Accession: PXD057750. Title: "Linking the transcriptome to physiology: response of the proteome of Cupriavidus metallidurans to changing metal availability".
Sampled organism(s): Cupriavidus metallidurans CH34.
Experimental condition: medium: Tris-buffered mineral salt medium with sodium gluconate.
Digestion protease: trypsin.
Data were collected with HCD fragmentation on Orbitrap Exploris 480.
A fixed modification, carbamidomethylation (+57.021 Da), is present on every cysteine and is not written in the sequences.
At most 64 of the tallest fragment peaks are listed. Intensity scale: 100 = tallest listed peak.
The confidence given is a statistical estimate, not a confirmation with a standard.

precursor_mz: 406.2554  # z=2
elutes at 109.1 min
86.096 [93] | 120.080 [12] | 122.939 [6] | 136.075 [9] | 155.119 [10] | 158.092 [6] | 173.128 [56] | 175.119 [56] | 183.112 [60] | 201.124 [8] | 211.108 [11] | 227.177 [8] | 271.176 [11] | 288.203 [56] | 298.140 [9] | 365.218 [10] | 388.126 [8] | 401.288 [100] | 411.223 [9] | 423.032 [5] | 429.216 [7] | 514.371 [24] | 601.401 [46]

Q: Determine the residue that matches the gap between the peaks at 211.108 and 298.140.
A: The difference is 87.032, which corresponds to serine (S), residue mass 87.032.

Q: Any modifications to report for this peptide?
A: Yes, report cyclisation to pyroglutamate on the N-terminus.

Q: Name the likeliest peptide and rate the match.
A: [Gln->pyro-Glu]-QVSLLLR, probability 99%

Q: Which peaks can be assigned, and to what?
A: 175.12 is y1; 288.20 is y2; 401.29 is y3; 514.37 is y4; 601.40 is y5; 211.11 is b2; 298.14 is b3; 411.22 is b4; 158.09 is y1-NH3; 271.18 is y2-NH3; 183.11 is a2; 173.13 is internal-SL-CO; 201.12 is internal-SL; 227.18 is internal-LL; 86.10 is immonium L/I

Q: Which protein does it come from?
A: ATP synthase subunit alpha (atpA, Q1LHK8), residues 272 to 278.

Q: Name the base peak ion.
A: The ion at m/z 401.288 is y3, corresponding to the last 3 residues (LLR), charge 1+.

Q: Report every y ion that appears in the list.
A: y1, y2, y3, y4 and y5.